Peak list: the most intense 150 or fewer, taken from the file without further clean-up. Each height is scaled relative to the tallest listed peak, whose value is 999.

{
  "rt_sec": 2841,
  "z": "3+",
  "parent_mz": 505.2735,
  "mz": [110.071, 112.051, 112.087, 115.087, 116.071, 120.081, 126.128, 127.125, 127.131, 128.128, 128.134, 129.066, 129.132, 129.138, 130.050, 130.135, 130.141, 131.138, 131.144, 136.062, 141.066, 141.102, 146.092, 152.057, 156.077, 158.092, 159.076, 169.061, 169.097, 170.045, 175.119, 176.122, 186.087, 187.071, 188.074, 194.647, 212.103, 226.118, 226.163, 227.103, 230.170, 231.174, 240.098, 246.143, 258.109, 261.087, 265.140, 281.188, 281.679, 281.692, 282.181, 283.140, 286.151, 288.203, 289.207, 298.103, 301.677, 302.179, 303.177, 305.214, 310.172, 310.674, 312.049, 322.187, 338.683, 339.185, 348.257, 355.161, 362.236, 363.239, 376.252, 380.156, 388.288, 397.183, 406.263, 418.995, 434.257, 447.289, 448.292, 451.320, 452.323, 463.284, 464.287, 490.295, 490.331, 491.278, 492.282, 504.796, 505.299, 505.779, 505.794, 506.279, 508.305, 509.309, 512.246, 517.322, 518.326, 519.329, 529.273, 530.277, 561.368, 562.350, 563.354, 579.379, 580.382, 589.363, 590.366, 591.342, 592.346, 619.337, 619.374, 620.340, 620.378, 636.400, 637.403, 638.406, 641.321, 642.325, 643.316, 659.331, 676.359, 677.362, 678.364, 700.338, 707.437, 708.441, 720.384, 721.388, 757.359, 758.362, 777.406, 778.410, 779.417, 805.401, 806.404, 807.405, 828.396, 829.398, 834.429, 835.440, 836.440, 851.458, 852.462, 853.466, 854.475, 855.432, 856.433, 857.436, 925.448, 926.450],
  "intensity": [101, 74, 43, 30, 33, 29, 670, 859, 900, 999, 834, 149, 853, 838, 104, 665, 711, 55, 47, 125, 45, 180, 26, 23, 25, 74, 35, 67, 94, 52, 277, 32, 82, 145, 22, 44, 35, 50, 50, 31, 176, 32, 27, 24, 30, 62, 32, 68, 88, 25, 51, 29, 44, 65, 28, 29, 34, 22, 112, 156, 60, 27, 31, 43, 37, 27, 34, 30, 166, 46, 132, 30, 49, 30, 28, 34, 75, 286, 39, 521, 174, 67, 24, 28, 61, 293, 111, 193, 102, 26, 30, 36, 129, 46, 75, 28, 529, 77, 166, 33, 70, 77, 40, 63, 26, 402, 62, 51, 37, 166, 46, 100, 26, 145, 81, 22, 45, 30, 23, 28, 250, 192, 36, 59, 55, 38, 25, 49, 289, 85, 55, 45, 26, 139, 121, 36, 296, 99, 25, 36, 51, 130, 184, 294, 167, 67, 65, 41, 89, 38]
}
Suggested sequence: [TMTpro]-AAAAPAGGNPEQR
Confidence in the match: 0.99
Modifications: a TMTpro tag on the N-terminus
Formula: C57[13C]7H105N19[15N]2O21
Theoretical neutral mass: 1512.7969 Da
Neutral mass: 1512.799 Da
Order taken from the database: P10-E11
Marked peaks: [(112.087, "imm R-17"), (126.128, "reporter ion"), (127.125, "reporter ion"), (127.131, "reporter ion"), (128.128, "reporter ion"), (128.134, "reporter ion"), (129.132, "reporter ion"), (129.138, "reporter ion"), (130.135, "reporter ion"), (130.141, "reporter ion"), (131.138, "reporter ion"), (131.144, "reporter ion"), (158.092, "y1-17"), (175.119, "y1"), (176.122, "y1 iso1"), (186.087, "internal-AGG"), (226.118, "internal-PAG"), (265.140, "y4(2+)"), (283.140, "internal-PAGG"), (286.151, "y2-17"), (303.177, "y2"), (305.214, "intact tag"), (348.257, "a1"), (355.161, "internal-PEQ"), (376.252, "b1"), (397.183, "internal-PAGGN"), (447.289, "b2"), (448.292, "b2 iso1"), (490.331, "a3"), (512.246, "y4-17"), (518.326, "b3"), (519.329, "b3 iso1"), (529.273, "y4"), (530.277, "y4 iso1"), (561.368, "a4"), (589.363, "b4"), (590.366, "b4 iso1"), (643.316, "y5"), (700.338, "y6"), (757.359, "y7"), (758.362, "y7 iso1"), (828.396, "y8"), (829.398, "y8 iso1"), (925.448, "y9"), (926.450, "y9 iso1")]
Probable second peptide in the scan: [TMTpro]-GEQGEAGQK[TMTpro]/3 at m/z 504.61, with y1 451.320, b2 491.278, y2 579.379, b3 619.337, y3 636.400, b4 676.359, y4 707.437, b5 805.401

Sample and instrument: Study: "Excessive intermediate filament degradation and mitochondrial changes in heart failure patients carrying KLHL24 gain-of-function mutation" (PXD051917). Species of origin: Homo sapiens. Protease used: trypsin. Acquired on Orbitrap Exploris 480 with HCD.